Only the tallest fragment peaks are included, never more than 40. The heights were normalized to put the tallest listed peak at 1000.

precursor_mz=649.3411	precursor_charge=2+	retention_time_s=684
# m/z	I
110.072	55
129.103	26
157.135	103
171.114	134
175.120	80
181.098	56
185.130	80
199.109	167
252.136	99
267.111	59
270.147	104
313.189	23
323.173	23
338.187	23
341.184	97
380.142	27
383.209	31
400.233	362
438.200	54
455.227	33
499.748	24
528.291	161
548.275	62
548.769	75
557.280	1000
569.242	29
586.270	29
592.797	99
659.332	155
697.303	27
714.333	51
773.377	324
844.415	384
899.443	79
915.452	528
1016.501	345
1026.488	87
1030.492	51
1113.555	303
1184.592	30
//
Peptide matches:
- IAPTAANMQPQR 0.99
Modified residues: none
Molecular formula: C54H92N18O17S
Theoretical neutral mass: 1296.6609 Da
Protein's organism: Acididesulfobacillus acetoxydans
Measured neutral mass: 1296.668 Da
Peak assignments: a2 = 157.14 | internal-PT-CO = 171.11 | y1 = 175.12 | internal-PT-H2O = 181.10 | b2 = 185.13 | internal-PT = 199.11 | internal-APT-H2O = 252.14 | internal-APT = 270.15 | internal-APTA = 341.18 | y3-NH3 = 383.21 | y3 = 400.23 | internal-PTAAN = 455.23 | y9-H2O 2+ = 499.75 | y4 = 528.29 | y10-H2O 2+ = 548.28 | y10-NH3 2+ = 548.77 | y10 2+ = 557.28 | internal-PTAANM = 586.27 | y11 2+ = 592.80 | y5 = 659.33 | y6 = 773.38 | y7 = 844.42 | y8 = 915.45 | y9 = 1016.50 | y10 = 1113.56 | y11 = 1184.59

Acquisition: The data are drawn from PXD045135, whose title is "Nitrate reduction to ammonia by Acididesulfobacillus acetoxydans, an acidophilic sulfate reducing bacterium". Derived from Acididesulfobacillus acetoxydans. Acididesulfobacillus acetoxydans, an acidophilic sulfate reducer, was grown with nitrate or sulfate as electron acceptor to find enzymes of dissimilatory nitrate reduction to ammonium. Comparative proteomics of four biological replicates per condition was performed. Conditions of this sample: strain: DSM 29876; material: cells; medium: anoxic basal medium with glycerol and yeast extract; time: mid-exponential phase; treatment: sulfate as electron acceptor (20 mM sulfate). Digestion was done with trypsin. The fragmentation method was HCD, and the measurements were made on Orbitrap Exploris 480.